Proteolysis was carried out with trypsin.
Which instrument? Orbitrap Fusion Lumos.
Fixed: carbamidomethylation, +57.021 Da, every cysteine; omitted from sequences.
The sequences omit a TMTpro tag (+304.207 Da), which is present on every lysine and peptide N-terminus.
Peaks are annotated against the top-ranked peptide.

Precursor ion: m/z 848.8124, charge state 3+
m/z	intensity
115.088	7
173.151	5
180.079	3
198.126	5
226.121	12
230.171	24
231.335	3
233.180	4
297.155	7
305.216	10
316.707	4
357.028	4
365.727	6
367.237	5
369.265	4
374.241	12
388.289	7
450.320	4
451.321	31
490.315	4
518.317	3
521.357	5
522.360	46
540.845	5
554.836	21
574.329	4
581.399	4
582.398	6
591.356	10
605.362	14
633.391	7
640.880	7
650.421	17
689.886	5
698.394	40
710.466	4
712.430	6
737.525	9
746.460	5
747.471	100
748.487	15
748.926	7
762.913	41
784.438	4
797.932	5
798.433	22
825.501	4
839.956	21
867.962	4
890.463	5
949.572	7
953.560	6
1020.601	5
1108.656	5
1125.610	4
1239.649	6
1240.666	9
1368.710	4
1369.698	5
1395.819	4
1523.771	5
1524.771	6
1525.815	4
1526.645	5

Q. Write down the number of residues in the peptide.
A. It contains 15 residues.

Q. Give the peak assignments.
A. 198.126 is internal PQ-CO | 226.121 is internal PQ | 297.155 is internal PQA | 305.216 is tag ion | 365.727 is y4-NH3++ | 369.265 is b1++ | 374.241 is y4++ | 451.321 is y1 | 490.315 is b3++ | 522.360 is y2 | 554.836 is b4++ | 605.362 is b5++ | 633.391 is y3-NH3 | 640.880 is b6++ | 650.421 is y3 | 689.886 is b7-NH3++ | 698.394 is b7++ | 737.525 is b1 | 747.471 is y4 | 762.913 is b8++ | 798.433 is b9++ | 839.956 is b10-H2O++ | 949.572 is y6 | 1020.601 is y7 | 1108.656 is b4

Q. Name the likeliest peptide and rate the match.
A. KQNETADEATTPQAK 99%

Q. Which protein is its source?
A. Nucleolar and coiled-body phosphoprotein 1 (Nolc1, E9Q5C9), residues 590 to 604.

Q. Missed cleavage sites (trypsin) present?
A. The chain stayed uncut after K1, which makes 1.

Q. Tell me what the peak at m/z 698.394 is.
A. The annotation at m/z 698.394 is b7++, which stands for the first 7 residues (KQNETAD), charge 2+.